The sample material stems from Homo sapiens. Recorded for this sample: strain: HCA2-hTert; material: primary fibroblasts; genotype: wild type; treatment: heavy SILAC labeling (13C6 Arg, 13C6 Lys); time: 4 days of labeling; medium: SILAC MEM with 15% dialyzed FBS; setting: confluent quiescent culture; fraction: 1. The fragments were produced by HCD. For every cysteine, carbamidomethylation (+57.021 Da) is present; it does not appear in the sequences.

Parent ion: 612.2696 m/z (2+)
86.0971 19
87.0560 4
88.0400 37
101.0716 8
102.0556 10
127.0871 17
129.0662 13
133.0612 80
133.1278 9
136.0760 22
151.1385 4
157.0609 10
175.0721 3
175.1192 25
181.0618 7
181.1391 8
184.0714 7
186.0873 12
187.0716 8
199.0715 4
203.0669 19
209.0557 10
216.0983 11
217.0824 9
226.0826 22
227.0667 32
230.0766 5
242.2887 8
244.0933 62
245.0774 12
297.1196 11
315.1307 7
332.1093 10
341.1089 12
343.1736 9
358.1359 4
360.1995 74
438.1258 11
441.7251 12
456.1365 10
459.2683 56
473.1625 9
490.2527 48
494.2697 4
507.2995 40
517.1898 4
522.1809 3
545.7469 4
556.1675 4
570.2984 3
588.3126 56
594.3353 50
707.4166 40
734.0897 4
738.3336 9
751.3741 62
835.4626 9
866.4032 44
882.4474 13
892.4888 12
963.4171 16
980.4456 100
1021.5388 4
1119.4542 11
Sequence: DQNDYEVGQR
ID confidence: confident
Mass error: +2.6 ppm; Intensity explained: 57%; Backbone bonds with an ion: 7 of 9; From protein: Valine--tRNA ligase (VARS1, P26640); Residues: 597-606
Fragment assignments:
  980.4456 y8
  360.1995 y3
  244.0933 b2
  751.3741 y6
  588.3126 y5
  459.2683 y4
  866.4032 y7
  88.0400 a1
  227.0667 b2-NH3
  175.1192 y1
  226.0826 b2-H2O
  136.0760 immonium Y
  963.4171 y8-NH3
  186.0873 int(GQ)
  341.1089 b3-NH3
  216.0983 a2
  102.0556 immonium E
  456.1365 b4-NH3
  473.1625 b4
  343.1736 y3-NH3
  101.0716 immonium Q
  230.0766 int(ND)
  87.0560 immonium N
  545.7469 y9-H2O++
  358.1359 b3
  570.2984 y5-H2O
  522.1809 int(NDYE)